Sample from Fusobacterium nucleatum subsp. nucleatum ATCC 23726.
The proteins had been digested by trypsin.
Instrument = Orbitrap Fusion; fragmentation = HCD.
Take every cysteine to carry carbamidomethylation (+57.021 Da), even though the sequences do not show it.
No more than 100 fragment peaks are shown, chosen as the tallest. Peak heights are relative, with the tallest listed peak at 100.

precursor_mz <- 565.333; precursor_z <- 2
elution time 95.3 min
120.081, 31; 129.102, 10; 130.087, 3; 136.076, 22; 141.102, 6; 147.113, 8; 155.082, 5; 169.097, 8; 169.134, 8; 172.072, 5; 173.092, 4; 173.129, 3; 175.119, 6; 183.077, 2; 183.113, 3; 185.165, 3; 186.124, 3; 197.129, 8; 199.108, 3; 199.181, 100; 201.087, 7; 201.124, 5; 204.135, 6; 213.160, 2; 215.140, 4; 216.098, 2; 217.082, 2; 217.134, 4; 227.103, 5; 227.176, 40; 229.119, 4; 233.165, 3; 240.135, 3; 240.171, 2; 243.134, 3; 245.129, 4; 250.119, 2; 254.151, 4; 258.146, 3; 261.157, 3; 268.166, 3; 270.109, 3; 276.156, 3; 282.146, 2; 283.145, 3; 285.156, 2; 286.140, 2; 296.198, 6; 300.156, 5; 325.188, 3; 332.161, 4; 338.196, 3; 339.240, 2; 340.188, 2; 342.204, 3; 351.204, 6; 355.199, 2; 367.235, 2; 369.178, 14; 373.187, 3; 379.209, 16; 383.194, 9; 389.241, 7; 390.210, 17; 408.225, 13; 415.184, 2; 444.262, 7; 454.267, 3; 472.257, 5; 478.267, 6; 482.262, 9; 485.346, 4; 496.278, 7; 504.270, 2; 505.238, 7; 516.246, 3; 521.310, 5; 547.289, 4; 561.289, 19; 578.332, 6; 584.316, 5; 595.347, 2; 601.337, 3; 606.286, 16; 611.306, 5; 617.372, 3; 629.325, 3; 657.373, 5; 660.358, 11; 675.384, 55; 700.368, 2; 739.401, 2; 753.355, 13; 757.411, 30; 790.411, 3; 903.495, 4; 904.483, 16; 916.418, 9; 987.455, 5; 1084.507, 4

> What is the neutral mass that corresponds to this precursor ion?
1128.651 Da, where the mass equals 2 times (m/z − 1.00728).

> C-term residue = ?
K (lysine).

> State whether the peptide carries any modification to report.
No, nothing to report.

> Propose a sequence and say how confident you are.
IILDPGLGFGK [0.99]

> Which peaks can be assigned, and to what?
Imm-F = 120.081, y1-H2O = 129.102, y1-NH3 = 130.087, y1 = 147.113, y2-H2O = 186.124, a2 = 199.181, y2 = 204.135, b2 = 227.176, y5++ = 261.157, int. PGL = 268.166, int. DPG = 270.109, int. PGLG = 325.188, y7++ = 338.196, int. ILD = 342.204, y3 = 351.204, int. LDPG = 383.194, y4 = 408.225, int. PGLGF = 472.257, y5 = 521.310, y6 = 578.332, y7 = 675.384, y8 = 790.411, y9 = 903.495
Likely interfering peptide: EAVITVPAYFTDSQR [z=3] - y1 = 175.119, b2 = 201.087, b3 = 300.156, y3 = 390.210, y4 = 505.238, y5 = 606.286, y6 = 753.355, y7 = 916.418, y8 = 987.455, y9 = 1084.507